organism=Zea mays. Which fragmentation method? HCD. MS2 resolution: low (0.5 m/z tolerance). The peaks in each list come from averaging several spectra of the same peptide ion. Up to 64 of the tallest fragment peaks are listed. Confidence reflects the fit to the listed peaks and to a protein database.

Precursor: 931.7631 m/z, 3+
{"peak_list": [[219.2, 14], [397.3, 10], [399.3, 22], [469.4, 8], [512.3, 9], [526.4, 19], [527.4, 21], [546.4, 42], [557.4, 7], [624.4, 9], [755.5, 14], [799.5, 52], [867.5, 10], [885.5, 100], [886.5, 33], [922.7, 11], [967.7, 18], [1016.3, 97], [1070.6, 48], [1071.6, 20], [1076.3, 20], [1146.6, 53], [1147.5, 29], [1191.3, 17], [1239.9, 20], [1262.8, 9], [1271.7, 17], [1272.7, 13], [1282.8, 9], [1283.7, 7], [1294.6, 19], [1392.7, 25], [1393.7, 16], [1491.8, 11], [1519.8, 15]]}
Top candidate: SMPPMVSQDDFEFVLGKPQDPGEDK (0.90)
Monoisotopic mass: 2792.2673 Da
Explained intensity: 40%
Backbone bonds with an ion: 7 of 24
Residues the ladder does not order: S1-M2, M5-V6, S7-F13, V14-L15, G16-K17, P18-K25
Ion assignments:
885.5,y8
1070.6,y10 +GK
1282.8,y12 +VL
1076.3,y19^2
1191.3,y21^2 +MV
1239.9,y22^2 +P
219.2,b2 +SM
527.4,y5-18
867.5,y8-18
526.4,b5-18
886.5,y8 iso1
1071.6,y10 iso1
1283.7,y12 iso1